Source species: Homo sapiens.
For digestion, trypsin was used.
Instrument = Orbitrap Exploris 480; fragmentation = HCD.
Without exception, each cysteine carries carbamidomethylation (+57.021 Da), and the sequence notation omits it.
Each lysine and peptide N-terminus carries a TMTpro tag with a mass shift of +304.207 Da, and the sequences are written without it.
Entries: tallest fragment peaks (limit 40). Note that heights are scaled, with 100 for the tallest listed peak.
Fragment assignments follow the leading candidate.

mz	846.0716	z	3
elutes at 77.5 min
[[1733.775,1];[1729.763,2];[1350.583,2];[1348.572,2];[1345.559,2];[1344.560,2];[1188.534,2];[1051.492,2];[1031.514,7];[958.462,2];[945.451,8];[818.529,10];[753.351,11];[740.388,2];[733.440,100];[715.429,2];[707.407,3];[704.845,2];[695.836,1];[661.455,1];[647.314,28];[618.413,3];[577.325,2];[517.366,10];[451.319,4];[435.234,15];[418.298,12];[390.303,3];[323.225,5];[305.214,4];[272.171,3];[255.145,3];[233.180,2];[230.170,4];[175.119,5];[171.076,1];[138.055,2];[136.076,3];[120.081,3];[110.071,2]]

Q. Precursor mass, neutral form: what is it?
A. 2535.193 Da, i.e. (m/z − 1.00728) × 3.

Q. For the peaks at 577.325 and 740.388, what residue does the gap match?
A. The separation is 163.063, consistent with tyrosine (Y) at residue mass 163.063.

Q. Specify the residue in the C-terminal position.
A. Arginine, symbol R.

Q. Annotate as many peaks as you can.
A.
120.081	imm(F)
136.076	imm(Y)
175.119	y(1)
255.145	y(2)-NH3
272.171	y(2)
305.214	cleaved tag
435.234	y(3)
577.325	b(3)
647.314	y(5)
695.836	b(8) 2+
740.388	b(4)
753.351	b(9) 2+
945.451	b(13) 2+
958.462	b(5)
1031.514	y(9)
1051.492	b(15) 2+

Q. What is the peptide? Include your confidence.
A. GSQYW(diox)RFEDGVLDPDYPR
Probability: 90%

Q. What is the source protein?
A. Vitronectin (VTN, P04004), residues 224 to 241.

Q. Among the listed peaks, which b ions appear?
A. b3, b4, b5, b8, b9, b13 and b15.